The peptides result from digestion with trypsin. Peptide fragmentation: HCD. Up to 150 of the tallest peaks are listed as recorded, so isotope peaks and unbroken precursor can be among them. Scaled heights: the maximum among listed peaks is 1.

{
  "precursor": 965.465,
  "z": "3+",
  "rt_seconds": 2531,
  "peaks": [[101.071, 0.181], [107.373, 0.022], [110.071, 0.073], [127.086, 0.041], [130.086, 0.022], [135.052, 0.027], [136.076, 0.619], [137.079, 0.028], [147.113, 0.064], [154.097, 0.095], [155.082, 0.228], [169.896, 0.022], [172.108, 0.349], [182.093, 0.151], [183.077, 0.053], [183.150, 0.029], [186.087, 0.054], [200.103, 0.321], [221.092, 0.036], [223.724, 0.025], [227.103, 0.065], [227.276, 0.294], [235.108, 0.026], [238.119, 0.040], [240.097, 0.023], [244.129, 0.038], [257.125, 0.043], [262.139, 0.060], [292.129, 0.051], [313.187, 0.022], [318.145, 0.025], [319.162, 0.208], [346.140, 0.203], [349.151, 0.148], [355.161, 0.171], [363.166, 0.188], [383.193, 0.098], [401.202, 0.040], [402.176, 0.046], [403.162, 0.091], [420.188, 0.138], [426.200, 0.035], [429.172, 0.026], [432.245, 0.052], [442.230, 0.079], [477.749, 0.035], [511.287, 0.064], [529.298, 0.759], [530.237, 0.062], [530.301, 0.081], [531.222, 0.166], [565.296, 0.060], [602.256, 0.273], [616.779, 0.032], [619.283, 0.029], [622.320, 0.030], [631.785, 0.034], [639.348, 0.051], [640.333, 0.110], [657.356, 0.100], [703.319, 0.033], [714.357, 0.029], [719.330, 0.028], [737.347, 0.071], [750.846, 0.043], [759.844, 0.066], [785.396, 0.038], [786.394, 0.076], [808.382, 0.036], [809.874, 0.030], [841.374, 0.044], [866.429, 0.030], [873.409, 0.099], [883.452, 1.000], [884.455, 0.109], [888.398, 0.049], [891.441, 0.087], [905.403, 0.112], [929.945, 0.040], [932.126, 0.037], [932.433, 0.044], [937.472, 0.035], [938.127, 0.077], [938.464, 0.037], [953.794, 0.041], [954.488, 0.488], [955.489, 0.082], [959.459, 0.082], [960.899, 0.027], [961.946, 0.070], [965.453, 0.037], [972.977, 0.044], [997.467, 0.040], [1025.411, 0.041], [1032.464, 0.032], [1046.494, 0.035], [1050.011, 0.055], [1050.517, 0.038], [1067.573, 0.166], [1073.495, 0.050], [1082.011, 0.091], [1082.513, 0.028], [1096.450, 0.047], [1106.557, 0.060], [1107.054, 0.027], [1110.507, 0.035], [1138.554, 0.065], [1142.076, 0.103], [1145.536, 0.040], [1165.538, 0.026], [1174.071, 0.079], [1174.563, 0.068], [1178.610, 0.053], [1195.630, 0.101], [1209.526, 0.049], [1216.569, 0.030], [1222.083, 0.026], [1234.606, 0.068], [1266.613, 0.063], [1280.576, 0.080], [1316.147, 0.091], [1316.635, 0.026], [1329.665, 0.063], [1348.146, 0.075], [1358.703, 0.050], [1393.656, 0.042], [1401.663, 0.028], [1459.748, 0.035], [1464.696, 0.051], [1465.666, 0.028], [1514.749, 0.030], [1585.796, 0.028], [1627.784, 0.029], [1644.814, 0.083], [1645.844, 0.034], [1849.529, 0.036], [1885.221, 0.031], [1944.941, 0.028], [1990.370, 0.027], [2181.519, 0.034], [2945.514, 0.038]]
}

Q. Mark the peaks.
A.
147.113  y1
262.139  y2
319.162  y3
432.245  y4
529.298  y5
657.356  y6
786.394  y7
883.452  y8
442.230  y8++
954.488  y9
477.749  y9++
1067.573  y10
1195.630  y11
1358.703  y12
1459.748  y13
1644.814  y15
891.441  y16++
1944.941  y17
972.977  y17++
1046.494  y18++
1082.011  y19++
1138.554  y20++
1174.071  y21++
1266.613  y23++
1348.146  y24++
200.103  b2
363.166  b3
420.188  b4
619.283  b6
130.086  y1-NH3
244.129  y2-H2O
511.287  y5-H2O
639.348  y6-H2O
640.333  y6-NH3
866.429  y8-NH3
1178.610  y11-NH3
1627.784  y15-NH3
1050.011  y19-CH4SO++
1073.495  y19-NH3++
1106.557  y20-CH4SO++
1142.076  y21-CH4SO++
1234.606  y23-CH4SO++
1316.147  y24-CH4SO++
182.093  b2-H2O
183.077  b2-NH3
346.140  b3-NH3
402.176  b4-H2O
403.162  b4-NH3
530.237  b5-H2O
531.222  b5-NH3
602.256  b6-NH3
714.357  b7-H2O
785.396  b8-H2O
932.433  b9-H2O
616.779  b11-H2O++
759.844  b14-H2O++
841.374  b15-H2O++
905.403  b16-H2O++
961.946  b17-H2O++
997.467  b18-H2O++
1110.507  b20-H2O++
101.071  a1
172.108  a2
959.459  prec-H2O+++
186.087  int GQ
221.092  int YG
227.103  int PE
235.108  int AY
257.125  int GQA
292.129  int YQ
313.187  int QAL
349.151  int YGQ
355.161  int PEQ
383.193  int PLGD
426.200  int APEQ
565.296  int PEQPL
622.320  int PEQPLG
110.071  H immonium
136.076  Y immonium
137.079  Y immonium isotope
530.301  y5 isotope
884.455  y8 isotope
955.489  y9 isotope
1050.517  y19-CH4SO++ isotope
1082.513  y19++ isotope
1107.054  y20-CH4SO++ isotope
1174.563  y21++ isotope

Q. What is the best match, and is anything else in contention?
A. QAYGQALAM(ox)YHGQTYQIAPEQPLGDK, probability 0.99

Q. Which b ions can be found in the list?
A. b2, b3, b4 and b6.

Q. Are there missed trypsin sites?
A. None were missed.

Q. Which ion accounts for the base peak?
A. The peak at m/z 883.452 is the ion y8, which here means the last 8 residues (PEQPLGDK), charge 1+.